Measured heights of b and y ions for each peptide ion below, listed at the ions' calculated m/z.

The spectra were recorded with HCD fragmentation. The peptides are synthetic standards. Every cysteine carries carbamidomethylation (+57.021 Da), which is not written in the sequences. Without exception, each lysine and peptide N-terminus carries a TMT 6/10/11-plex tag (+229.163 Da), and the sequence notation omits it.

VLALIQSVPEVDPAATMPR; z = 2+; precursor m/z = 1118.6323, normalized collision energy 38
175.119: 8 (y1), 272.172: 5 (y2), 329.239: 25 (b1)
403.212: 2 (y3), 442.323: 24 (b2), 504.260: 2 (y4)
513.360: 39 (b3), 575.297: 2 (y5), 626.444: 31 (b4)
739.528: 15 (b5), 743.387: 100 (y7), 858.414: 1 (y8)
867.586: 9 (b6), 954.619: 8 (b7), 957.482: 2 (y9)
1053.687: 2 (b8), 1183.578: 11 (y11), 1282.646: 2 (y12)
1369.678: 3 (y13), 1493.878: 1 (b12), 1497.737: 3 (y14)
1610.821: 3 (y15), 1723.905: 1 (y16), 1908.026: 1 (y18)

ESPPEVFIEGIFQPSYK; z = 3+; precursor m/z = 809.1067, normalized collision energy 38
359.213: 5 (b1), 362.216: 8 (y4^2), 376.276: 26 (y1)
446.245: 9 (b2), 539.339: 12 (y2), 543.298: 1 (b3)
626.371: 15 (y3), 723.424: 100 (y4), 769.393: 39 (b5)
851.482: 8 (y5), 868.461: 59 (b6), 998.551: 19 (y6)
1015.530: 42 (b7), 1111.635: 2 (y7), 1128.614: 8 (b8)
1168.656: 4 (y8), 1257.656: 5 (b9), 1297.699: 2 (y9)
1314.678: 12 (b10)

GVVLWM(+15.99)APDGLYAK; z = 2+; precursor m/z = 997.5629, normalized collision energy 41
287.192: 43 (b1), 376.276: 62 (y1), 386.260: 94 (b2)
447.313: 32 (y2), 485.328: 100 (b3), 598.413: 84 (b4)
610.376: 31 (y3), 723.460: 6 (y4), 780.482: 37 (y5)
784.492: 26 (b5), 895.509: 5 (y6), 931.527: 5 (b6)
992.561: 26 (y7), 1063.599: 8 (y8)

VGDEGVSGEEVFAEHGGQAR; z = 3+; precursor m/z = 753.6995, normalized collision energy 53
175.119: 26 (y1), 246.156: 7 (y2), 313.162: 5 (y6^2)
329.239: 26 (b1), 374.215: 2 (y3), 386.260: 12 (b2)
431.236: 7 (y4), 488.258: 33 (y5), 501.287: 100 (b3)
625.316: 13 (y6), 630.330: 39 (b4), 687.351: 75 (b5)
754.359: 4 (y7), 786.419: 14 (b6), 825.396: 4 (y8)
873.452: 6 (b7), 930.473: 8 (b8), 972.465: 3 (y9)
1059.516: 5 (b9), 1188.558: 3 (b10)

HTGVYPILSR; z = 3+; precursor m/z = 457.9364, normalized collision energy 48
175.119: 75 (y1), 184.118: 41 (b1^2), 234.642: 20 (b2^2)
262.151: 21 (y2), 263.153: 24 (b3^2), 293.190: 3 (y5^2)
312.687: 2 (b4^2), 367.229: 89 (b1), 375.235: 50 (y3)
468.277: 34 (b2), 488.319: 38 (y4), 525.298: 100 (b3)
585.372: 61 (y5), 624.367: 17 (b4), 748.435: 4 (y6)

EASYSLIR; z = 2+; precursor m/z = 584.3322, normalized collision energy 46
175.119: 100 (y1), 288.203: 11 (y2), 359.213: 37 (b1)
401.287: 5 (y3), 430.250: 31 (b2), 488.319: 8 (y4)
517.282: 73 (b3), 651.382: 6 (y5), 680.345: 55 (b4)
738.414: 7 (y6), 767.377: 60 (b5), 809.452: 19 (y7)
880.461: 4 (b6)

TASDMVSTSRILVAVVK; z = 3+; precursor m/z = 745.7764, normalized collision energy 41
331.218: 28 (b1), 376.276: 100 (y1), 402.255: 15 (b2)
475.344: 46 (y2), 574.413: 22 (y3), 604.314: 69 (b4)
607.413: 7 (y9^2), 633.321: 29 (b10^2), 645.450: 34 (y4)
689.864: 8 (b11^2), 735.354: 44 (b5), 744.518: 13 (y5)
795.940: 12 (b13^2), 816.508: 34 (y13^2), 831.458: 19 (b14^2)
834.423: 31 (b6), 857.602: 14 (y6), 874.021: 9 (y14^2)
880.993: 10 (b15^2), 917.537: 9 (y15^2), 921.455: 10 (b7)
930.527: 6 (b16^2), 953.056: 11 (y16^2), 970.686: 8 (y7)

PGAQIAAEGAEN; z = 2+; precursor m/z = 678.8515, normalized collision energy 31
133.061: 30 (y1), 262.103: 24 (y2), 333.140: 6 (y3)
390.162: 8 (y4), 455.282: 10 (b3), 519.205: 8 (y5)
583.340: 49 (b4), 590.242: 6 (y6), 696.424: 67 (b5)
767.461: 100 (b6), 838.498: 60 (b7), 967.541: 47 (b8)
1024.562: 31 (b9), 1095.600: 33 (b10), 1224.642: 7 (b11)

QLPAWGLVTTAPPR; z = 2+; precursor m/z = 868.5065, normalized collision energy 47
175.119: 19 (y1), 272.172: 6 (y2), 358.229: 100 (b1)
369.224: 18 (y3), 440.262: 9 (y4), 456.269: 1 (y9^2)
471.313: 23 (b2), 541.309: 3 (y5), 568.366: 2 (b3)
639.403: 7 (b4), 642.357: 2 (y6), 741.425: 2 (y7)
825.482: 2 (b5), 882.503: 8 (b6), 911.531: 2 (y9)
995.588: 1 (b7), 1097.610: 1 (y10), 1265.700: 2 (y12)

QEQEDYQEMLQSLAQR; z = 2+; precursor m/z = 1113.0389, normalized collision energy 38
175.119: 60 (y1), 303.178: 14 (y2), 358.229: 92 (b1)
374.215: 24 (y3), 487.271: 73 (b2), 574.331: 25 (y5)
615.330: 38 (b3), 702.389: 17 (y6), 744.373: 29 (b4)
815.473: 15 (y7), 859.399: 100 (b5), 946.514: 28 (y8)
1022.463: 22 (b6), 1075.556: 11 (y9), 1150.521: 18 (b7)
1203.615: 5 (y10), 1279.564: 23 (b8), 1366.678: 34 (y11)
1410.604: 11 (b9), 1481.705: 8 (y12), 1523.689: 3 (b10)
1610.748: 4 (y13)

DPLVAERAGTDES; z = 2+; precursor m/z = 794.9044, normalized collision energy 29
345.197: 100 (b1), 442.250: 2 (b2), 505.795: 8 (b7^2)
541.314: 2 (b8^2), 555.334: 8 (b3), 569.825: 1 (b9^2)
620.348: 2 (b10^2), 622.810: 2 (y12^2), 654.402: 12 (b4)
677.862: 69 (b11^2), 725.440: 5 (b5), 735.327: 6 (y7)
742.383: 16 (b12^2), 854.482: 5 (b6), 864.369: 1 (y8)
935.406: 5 (y9), 1034.475: 3 (y10), 1147.559: 1 (y11)
1244.612: 40 (y12)

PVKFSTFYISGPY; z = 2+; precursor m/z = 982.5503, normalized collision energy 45
182.081: 5 (y1), 279.134: 100 (y2), 327.223: 4 (b1)
336.155: 10 (y3), 426.291: 28 (b2), 559.852: 33 (b6^2)
633.387: 12 (b7^2), 714.918: 3 (b8^2), 783.549: 17 (b3)
930.618: 6 (b4), 1017.650: 6 (b5), 1118.697: 4 (b6)
1265.766: 2 (b7)

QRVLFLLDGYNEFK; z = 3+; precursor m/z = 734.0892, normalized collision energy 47
120.081: 78 (F immonium), 257.669: 37 (b2^2), 307.203: 13 (b3^2)
358.229: 20 (b1), 363.745: 30 (b4^2), 376.276: 100 (y1)
437.279: 41 (b5^2), 493.821: 27 (b6^2), 514.330: 18 (b2)
523.344: 55 (y2), 550.363: 8 (b7^2), 607.877: 33 (b8^2)
613.398: 10 (b3), 636.387: 11 (b9^2), 652.387: 18 (y3)
726.482: 12 (b4), 766.430: 13 (y4), 873.551: 17 (b5)
986.635: 7 (b6), 1099.719: 2 (b7), 1214.746: 13 (b8)
1271.767: 5 (b9)